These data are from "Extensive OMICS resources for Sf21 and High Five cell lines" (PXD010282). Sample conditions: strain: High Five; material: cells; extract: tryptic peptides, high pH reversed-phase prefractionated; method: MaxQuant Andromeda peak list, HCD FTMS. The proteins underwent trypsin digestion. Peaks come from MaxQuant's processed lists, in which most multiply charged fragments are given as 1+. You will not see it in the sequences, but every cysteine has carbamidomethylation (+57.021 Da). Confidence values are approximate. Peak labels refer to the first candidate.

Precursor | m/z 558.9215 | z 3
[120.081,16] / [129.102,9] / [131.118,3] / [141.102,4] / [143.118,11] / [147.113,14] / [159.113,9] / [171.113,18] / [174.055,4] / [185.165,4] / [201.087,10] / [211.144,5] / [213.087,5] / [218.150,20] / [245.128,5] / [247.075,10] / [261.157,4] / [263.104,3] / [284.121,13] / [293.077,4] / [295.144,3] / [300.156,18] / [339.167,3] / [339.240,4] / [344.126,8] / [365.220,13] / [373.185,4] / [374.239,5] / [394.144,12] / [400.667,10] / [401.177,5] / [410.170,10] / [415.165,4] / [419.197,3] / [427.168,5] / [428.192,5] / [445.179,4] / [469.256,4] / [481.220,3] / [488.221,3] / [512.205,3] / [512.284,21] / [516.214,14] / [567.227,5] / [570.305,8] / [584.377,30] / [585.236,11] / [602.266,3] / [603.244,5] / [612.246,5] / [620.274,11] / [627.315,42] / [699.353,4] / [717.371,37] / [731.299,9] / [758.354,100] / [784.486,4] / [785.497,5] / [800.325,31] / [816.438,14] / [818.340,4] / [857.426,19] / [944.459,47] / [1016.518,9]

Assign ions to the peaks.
{"120.081": "F immonium", "129.102": "y(1)-H2O", "141.102": "a(2)", "147.113": "y(1)", "213.087": "int PD", "218.150": "y(2)", "247.075": "int DM", "263.104": "int DF", "284.121": "b(3)", "295.144": "int FF", "344.126": "int PDM", "365.220": "y(3)", "394.144": "int MDF", "410.170": "int DFF", "415.165": "b(4)", "445.179": "int PDMT", "488.221": "a(5)", "512.284": "y(4)", "516.214": "b(5)", "585.236": "b(6)-H2O", "603.244": "b(6)", "627.315": "y(5)", "731.299": "b(7)", "758.354": "y(6)", "800.325": "b(8)-H2O", "818.340": "b(8)", "857.426": "y(7)", "944.459": "y(8)"}

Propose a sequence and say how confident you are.
1) APDMTSQSVMDFFAK (prob. 99%)

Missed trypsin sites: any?
Count: 0.

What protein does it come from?
mRNA-decapping enzyme 1A isoform X1 (LOC118269459, A0A9R0D502, Spodoptera frugiperda), residues 180 to 194; the same sequence is also encoded elsewhere (other genes: 1).